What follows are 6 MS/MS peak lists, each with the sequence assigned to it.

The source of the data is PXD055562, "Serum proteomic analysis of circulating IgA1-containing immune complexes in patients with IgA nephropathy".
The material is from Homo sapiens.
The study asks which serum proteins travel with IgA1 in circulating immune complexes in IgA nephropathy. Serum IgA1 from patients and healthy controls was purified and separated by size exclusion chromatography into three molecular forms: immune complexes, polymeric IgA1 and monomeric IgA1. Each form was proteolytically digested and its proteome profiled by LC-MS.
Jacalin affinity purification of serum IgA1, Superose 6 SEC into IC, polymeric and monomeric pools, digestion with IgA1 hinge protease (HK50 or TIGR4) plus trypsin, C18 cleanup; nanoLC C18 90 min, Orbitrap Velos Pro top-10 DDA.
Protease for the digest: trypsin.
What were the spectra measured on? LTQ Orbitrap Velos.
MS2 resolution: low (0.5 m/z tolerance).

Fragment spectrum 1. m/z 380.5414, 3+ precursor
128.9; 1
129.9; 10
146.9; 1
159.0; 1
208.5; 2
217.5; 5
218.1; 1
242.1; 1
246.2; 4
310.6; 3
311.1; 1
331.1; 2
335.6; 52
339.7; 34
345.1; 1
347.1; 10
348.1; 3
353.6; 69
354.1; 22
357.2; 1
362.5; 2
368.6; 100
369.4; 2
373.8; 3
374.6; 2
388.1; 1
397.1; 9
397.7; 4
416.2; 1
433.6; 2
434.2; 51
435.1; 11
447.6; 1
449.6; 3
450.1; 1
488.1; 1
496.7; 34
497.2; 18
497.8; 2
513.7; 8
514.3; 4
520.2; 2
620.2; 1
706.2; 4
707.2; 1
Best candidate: LKDYWSTVK, 0.99
Modifications: none | Mass error: +0.1 ppm | Bond coverage: 7 of 8 | Taxon: Homo sapiens
Peaks accounted for: 246.2 -> y2, 347.1 -> y3, 434.2 -> y4, 217.5 -> y4 2+, 310.6 -> y5 2+, 449.6 -> y7 2+, 513.7 -> y8 2+, 706.2 -> b5, 353.6 -> b5 2+, 397.1 -> b6 2+, 497.2 -> b8 2+, 208.5 -> y4-H2O 2+, 435.1 -> y4 iso1, 707.2 -> b5 iso1

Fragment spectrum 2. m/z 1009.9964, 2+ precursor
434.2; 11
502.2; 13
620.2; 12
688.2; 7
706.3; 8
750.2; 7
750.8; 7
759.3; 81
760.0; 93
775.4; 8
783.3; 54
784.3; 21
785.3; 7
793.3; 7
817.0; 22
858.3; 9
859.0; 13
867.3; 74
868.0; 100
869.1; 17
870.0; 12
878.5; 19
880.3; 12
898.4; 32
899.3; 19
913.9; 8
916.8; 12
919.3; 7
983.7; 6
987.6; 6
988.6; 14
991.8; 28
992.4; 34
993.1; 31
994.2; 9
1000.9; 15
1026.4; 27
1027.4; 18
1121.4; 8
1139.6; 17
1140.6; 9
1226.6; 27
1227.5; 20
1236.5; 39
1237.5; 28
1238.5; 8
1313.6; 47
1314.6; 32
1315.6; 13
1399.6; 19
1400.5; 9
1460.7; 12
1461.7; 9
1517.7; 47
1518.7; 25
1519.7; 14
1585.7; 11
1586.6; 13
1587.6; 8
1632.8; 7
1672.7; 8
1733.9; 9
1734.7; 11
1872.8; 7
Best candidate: WVTDGFSSLKDYWSTVK, 0.99
Modifications: none | Mass error: -0.1 ppm | Bond coverage: 15 of 16 | Taxon: Homo sapiens
Peaks accounted for: 434.2 -> y4, 620.2 -> y5, 783.3 -> y6, 898.4 -> y7, 1026.4 -> y8, 1139.6 -> y9, 1226.6 -> y10, 1313.6 -> y11, 1460.7 -> y12, 1517.7 -> y13, 759.3 -> y13 2+, 1632.8 -> y14, 817.0 -> y14 2+, 1733.9 -> y15, 867.3 -> y15 2+, 916.8 -> y16 2+, 502.2 -> b4, 706.3 -> b6, 793.3 -> b7, 880.3 -> b8, 1236.5 -> b11, 1399.6 -> b12, 1585.7 -> b13, 1672.7 -> b14, 1872.8 -> b16, 750.2 -> y13-H2O 2+, 858.3 -> y15-H2O 2+, 688.2 -> b6-H2O, 1000.9 -> precursor-H2O 2+, 784.3 -> y6 iso1, 899.3 -> y7 iso1, 1027.4 -> y8 iso1, 1140.6 -> y9 iso1, 1227.5 -> y10 iso1, 1237.5 -> b11 iso1, 1314.6 -> y11 iso1, 1400.5 -> b12 iso1, 1461.7 -> y12 iso1, 1518.7 -> y13 iso1, 1586.6 -> b13 iso1, 1734.7 -> y15 iso1

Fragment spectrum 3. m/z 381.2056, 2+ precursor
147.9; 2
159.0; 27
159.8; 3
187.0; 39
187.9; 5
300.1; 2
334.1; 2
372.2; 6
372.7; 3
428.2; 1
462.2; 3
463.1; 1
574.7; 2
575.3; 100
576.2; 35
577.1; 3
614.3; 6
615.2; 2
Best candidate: SVLKGEE, 0.98
Modifications: none | Mass error: -0.0 ppm | Bond coverage: 4 of 6 | Taxon: Homo sapiens
Peaks accounted for: 147.9 -> y1, 334.1 -> y3, 462.2 -> y4, 575.3 -> y5, 187.0 -> b2, 300.1 -> b3, 428.2 -> b4, 614.3 -> b6, 159.0 -> a2, 372.2 -> precursor-H2O 2+, 463.1 -> y4 iso1, 576.2 -> y5 iso1, 615.2 -> b6 iso1

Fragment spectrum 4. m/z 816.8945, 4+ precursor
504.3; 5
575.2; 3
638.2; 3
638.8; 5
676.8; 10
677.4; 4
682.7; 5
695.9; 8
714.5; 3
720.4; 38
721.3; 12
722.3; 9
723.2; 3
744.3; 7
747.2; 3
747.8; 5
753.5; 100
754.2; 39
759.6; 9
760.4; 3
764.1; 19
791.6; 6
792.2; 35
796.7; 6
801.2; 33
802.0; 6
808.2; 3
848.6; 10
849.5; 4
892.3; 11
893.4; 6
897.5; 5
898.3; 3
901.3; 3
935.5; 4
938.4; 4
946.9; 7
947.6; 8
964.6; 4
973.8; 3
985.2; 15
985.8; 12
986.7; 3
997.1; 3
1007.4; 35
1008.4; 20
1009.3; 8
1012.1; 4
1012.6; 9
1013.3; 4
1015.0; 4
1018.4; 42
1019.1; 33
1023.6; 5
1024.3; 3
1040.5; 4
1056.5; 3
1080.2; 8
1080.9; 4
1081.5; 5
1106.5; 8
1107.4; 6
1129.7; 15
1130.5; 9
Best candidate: VLVDHFGYTKDDKHEQDMVN(deam)GIM(ox)LSVEK, 0.90
Modifications: deamidation on N20 and oxidation on M23 | Mass error: +0.3 ppm | Bond coverage: 8 of 27 | Taxon: Homo sapiens
Peaks accounted for: 575.2 -> y5, 892.3 -> y8, 1007.4 -> y9, 1106.5 -> y10, 985.2 -> y25 3+, 1018.4 -> y26 3+, 695.9 -> b12 2+, 1080.2 -> b18 2+, 720.4 -> b18 3+, 1129.7 -> b19 2+, 753.5 -> b19 3+, 848.6 -> b22 3+, 676.8 -> y12 2+ or b17 3+, 893.4 -> y8 iso1, 1008.4 -> y9 iso1, 1107.4 -> y10 iso1

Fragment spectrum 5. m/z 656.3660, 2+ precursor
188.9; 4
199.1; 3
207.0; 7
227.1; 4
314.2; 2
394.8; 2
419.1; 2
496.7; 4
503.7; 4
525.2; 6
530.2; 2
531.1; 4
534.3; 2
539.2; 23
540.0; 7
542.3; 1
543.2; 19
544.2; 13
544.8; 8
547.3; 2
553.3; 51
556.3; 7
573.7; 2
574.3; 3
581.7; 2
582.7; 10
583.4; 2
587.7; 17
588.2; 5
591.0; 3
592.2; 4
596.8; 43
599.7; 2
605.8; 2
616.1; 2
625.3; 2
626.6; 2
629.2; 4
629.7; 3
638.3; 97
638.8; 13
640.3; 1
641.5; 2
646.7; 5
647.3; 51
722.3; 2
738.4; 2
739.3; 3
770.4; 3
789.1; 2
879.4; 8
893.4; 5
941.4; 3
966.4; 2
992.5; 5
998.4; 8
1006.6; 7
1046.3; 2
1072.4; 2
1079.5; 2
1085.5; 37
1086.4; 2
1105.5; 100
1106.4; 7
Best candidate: LLSGGNTLHLVST, 0.99
Modifications: none | Mass error: -1.5 ppm | Bond coverage: 9 of 12 | Taxon: Homo sapiens
Peaks accounted for: 207.0 -> y2, 419.1 -> y4, 556.3 -> y5, 770.4 -> y7, 941.4 -> y9, 998.4 -> y10, 1085.5 -> y11, 543.2 -> y11 2+, 227.1 -> b2, 314.2 -> b3, 893.4 -> b9, 1006.6 -> b10, 1105.5 -> b11, 553.3 -> b11 2+, 596.8 -> b12 2+, 188.9 -> y2-H2O, 539.2 -> y5-NH3, 525.2 -> b6-NH3, 625.3 -> b7-H2O, 739.3 -> b8-NH3, 587.7 -> b12-H2O 2+, 199.1 -> a2, 647.3 -> precursor-H2O 2+, 1086.4 -> y11 iso1, 1106.4 -> b11 iso1

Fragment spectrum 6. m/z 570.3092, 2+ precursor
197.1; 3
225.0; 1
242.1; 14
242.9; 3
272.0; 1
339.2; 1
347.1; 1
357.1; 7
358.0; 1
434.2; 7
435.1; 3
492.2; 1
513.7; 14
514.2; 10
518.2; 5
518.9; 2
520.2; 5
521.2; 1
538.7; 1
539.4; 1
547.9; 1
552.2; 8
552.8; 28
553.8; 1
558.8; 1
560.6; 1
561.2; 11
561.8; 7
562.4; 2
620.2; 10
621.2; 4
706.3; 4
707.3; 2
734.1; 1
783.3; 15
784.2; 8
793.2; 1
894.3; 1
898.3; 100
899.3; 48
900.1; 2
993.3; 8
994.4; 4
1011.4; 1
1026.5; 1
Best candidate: LKDYWSTVK, 0.99
Modifications: none | Mass error: +1.4 ppm | Bond coverage: 8 of 8 | Taxon: Homo sapiens
Peaks accounted for: 347.1 -> y3, 434.2 -> y4, 620.2 -> y5, 783.3 -> y6, 898.3 -> y7, 513.7 -> y8 2+, 242.1 -> b2, 357.1 -> b3, 520.2 -> b4, 706.3 -> b5, 894.3 -> b7, 993.3 -> b8, 561.2 -> precursor-H2O 2+, 358.0 -> b3 iso1, 435.1 -> y4 iso1, 521.2 -> b4 iso1, 621.2 -> y5 iso1, 707.3 -> b5 iso1, 784.2 -> y6 iso1, 899.3 -> y7 iso1, 994.4 -> b8 iso1